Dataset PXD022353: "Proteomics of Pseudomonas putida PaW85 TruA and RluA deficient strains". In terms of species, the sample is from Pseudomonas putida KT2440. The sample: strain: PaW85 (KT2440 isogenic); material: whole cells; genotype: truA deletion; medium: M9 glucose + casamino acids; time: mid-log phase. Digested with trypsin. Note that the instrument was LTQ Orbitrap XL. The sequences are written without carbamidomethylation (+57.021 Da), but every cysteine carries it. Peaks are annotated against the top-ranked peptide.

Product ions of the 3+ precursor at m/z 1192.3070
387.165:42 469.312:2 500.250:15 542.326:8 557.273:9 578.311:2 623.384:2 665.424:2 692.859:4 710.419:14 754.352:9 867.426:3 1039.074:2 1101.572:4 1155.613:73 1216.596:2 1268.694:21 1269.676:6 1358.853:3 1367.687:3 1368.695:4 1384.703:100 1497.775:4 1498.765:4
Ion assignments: 542.326 = y5, 710.419 = y7 +PA, 1155.613 = y11, 578.311 = y11 2+, 1268.694 = y12 +I, 387.165 = b3 +(pyro)-QFQ, 500.250 = b4 +L, 557.273 = b5 +G, 1039.074 = y20-NH3 2+, 754.352 = b7-H2O, 867.426 = b8-H2O
Sequences that fit:
1) (pyro)-QFQLGQSIGVNGTPAIVLESGQVIPGYQPAPQVAK, 0.60
Measured neutral mass: 3573.899 Da